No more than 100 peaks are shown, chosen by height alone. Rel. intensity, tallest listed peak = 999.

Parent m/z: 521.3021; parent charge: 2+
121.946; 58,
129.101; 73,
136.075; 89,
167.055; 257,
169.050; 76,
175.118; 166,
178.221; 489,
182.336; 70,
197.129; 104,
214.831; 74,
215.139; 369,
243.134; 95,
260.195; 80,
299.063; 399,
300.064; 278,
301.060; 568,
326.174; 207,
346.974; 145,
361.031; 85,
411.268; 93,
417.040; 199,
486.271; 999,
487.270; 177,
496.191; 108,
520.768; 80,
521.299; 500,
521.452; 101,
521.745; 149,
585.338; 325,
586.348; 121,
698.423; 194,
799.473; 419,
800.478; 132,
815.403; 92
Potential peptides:
  ELTLVPVDR - confident
Precursor mass error: +2.9 ppm | Matched intensity: 41% | Cleavages seen: 5 of 8 | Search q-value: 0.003 | From protein: Uncharacterized protein (I4F81_000303, A0ACC3BJE9) | Residues the ladder does not order: E1-L2, P6-D8
Fragment assignments:
y1: 175.118
int. VP: 197.129
a2: 215.139
b2: 243.134
b3-H2O: 326.174
y4: 486.271
y5: 585.338
y6: 698.423
y7: 799.473
y7 M+1: 800.478

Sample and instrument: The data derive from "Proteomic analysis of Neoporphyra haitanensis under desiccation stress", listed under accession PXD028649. The sample was obtained from Pyropia haitanensis. Sample details: material: thalli; treatment: hydrated (control). Proteins were proteolysed with trypsin. Instrument: Orbitrap Fusion Lumos, HCD.